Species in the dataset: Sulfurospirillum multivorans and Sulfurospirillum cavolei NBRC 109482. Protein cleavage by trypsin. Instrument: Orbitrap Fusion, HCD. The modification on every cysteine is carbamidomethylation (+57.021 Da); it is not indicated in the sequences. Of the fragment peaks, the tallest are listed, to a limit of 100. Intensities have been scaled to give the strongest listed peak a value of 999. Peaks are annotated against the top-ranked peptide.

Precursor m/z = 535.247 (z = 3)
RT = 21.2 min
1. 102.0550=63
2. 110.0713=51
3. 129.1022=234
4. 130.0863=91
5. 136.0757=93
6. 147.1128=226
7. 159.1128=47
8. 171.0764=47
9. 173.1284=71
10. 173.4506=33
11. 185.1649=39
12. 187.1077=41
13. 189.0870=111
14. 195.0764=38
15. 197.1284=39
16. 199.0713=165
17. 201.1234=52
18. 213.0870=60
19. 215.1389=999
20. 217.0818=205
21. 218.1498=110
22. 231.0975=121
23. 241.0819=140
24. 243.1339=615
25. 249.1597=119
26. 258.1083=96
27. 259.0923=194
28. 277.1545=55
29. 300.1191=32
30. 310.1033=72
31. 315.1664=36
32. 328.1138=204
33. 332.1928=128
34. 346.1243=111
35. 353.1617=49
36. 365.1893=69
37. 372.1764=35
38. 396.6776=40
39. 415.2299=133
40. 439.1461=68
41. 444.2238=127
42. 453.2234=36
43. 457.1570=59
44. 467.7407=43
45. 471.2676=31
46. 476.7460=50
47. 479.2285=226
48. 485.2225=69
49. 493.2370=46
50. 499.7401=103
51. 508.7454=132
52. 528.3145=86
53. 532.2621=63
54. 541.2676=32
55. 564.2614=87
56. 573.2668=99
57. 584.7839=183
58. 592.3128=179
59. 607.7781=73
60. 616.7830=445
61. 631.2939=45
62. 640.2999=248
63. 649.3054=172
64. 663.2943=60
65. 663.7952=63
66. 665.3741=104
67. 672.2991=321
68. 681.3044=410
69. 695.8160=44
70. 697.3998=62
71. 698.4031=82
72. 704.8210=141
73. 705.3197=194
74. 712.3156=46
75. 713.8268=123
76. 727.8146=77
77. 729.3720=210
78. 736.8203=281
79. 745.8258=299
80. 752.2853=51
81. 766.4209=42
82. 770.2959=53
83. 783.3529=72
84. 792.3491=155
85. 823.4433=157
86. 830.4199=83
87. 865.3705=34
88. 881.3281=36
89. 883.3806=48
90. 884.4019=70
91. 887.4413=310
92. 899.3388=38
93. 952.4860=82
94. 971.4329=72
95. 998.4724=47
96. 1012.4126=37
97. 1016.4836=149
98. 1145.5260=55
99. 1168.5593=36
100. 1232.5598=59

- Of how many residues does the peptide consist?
  Number of residues: 14.

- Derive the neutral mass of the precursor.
  1602.719 Da, obtained as 3 × (m/z − 1.00728).

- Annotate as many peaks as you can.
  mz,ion
147.11,y1 +K
218.15,y2 +A
332.19,y3 +N
479.23,y4 +M[+15.9949]
592.31,y5 +I
729.37,y6 +H
365.19,y6++
830.42,y7 +T
887.44,y8 +G
444.22,y8++
1016.48,y9 +E
508.75,y9++
1145.53,y10 +E
573.27,y10++
1232.56,y11 +S
616.78,y11++
681.30,y12++ +E
745.83,y13++ +E
243.13,b2 +IE
372.18,b3 +E
129.10,y1-H2O
130.09,y1-NH3
201.12,y2-NH3
315.17,y3-NH3
415.23,y4-CH4SO
528.31,y5-CH4SO
665.37,y6-CH4SO
766.42,y7-CH4SO
823.44,y8-CH4SO
952.49,y9-CH4SO
998.47,y9-H2O
476.75,y9-CH4SO++
499.74,y9-H2O++
541.27,y10-CH4SO++
564.26,y10-H2O++
1168.56,y11-CH4SO
584.78,y11-CH4SO++
607.78,y11-H2O++
649.31,y12-CH4SO++
672.30,y12-H2O++
713.83,y13-CH4SO++
736.82,y13-H2O++
215.14,a2
189.09,int. ES-CO
199.07,int. ES-H2O
217.08,int. ES
231.10,int. EE-CO
241.08,int. EE-H2O
259.09,int. EE
328.11,int. EES-H2O
346.12,int. EES
102.06,imm E
110.07,imm H

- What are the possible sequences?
  IEESEEGTHIM[+15.9949]NAK
Assignment confidence: firm

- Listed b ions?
  b2 and b3.